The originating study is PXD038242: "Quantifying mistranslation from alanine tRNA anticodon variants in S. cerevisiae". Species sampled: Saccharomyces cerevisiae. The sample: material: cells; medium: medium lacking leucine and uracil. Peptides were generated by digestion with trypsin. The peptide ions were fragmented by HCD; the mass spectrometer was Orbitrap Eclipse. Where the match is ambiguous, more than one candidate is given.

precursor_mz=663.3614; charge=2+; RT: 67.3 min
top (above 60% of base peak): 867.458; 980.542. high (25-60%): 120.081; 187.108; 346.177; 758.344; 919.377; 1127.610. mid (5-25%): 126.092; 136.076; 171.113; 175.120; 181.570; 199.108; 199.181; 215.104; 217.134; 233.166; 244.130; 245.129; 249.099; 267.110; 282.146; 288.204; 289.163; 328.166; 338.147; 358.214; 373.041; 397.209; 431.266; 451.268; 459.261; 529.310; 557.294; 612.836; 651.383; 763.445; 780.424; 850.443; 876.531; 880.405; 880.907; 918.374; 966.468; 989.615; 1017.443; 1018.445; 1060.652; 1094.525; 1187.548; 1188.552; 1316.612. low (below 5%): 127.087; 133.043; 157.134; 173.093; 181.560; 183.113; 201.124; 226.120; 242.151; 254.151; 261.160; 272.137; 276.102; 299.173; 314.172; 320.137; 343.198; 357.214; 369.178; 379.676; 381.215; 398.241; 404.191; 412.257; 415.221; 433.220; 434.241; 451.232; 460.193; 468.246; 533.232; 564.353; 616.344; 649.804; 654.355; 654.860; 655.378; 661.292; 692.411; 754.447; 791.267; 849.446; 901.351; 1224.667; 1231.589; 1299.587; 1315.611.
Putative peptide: TPFLSESIYLR
P(correct): 99%
Could also be: none found
Modifications: none
Calculated mass: 1324.7027 Da
Precursor mass error: +4.2 ppm
Share of listed intensity explained: 49%
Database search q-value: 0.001
Precursor neutral mass: 1324.708 Da
Residues whose order the peaks leave open: none
Identified fragments: 175.120 (y1 +R) | 288.204 (y2 +L) | 451.268 (y3 +Y) | 564.353 (y4 +I) | 651.383 (y5 +S) | 780.424 (y6 +E) | 867.458 (y7 +S) | 980.542 (y8 +L) | 1127.610 (y9 +F) | 1224.667 (y10 +P) | 612.836 (y10(2+)) | 199.108 (b2 +TP) | 346.177 (b3 +F) | 459.261 (b4 +L) | 434.241 (y3-NH3) | 849.446 (y7-H2O) | 328.166 (b3-H2O) | 171.113 (a2) | 431.266 (a4) | 654.355 (precursor-H2O(2+)) | 183.113 (int. LS-H2O) | 201.124 (int. LS) | 217.134 (int. PF-CO) | 233.166 (int. FL-CO) | 245.129 (int. PF) | 261.160 (int. FL) | 358.214 (int. PFL) | 120.081 (Imm-F) | 136.076 (Imm-Y) | 654.860 (precursor-H2O(2+) iso1)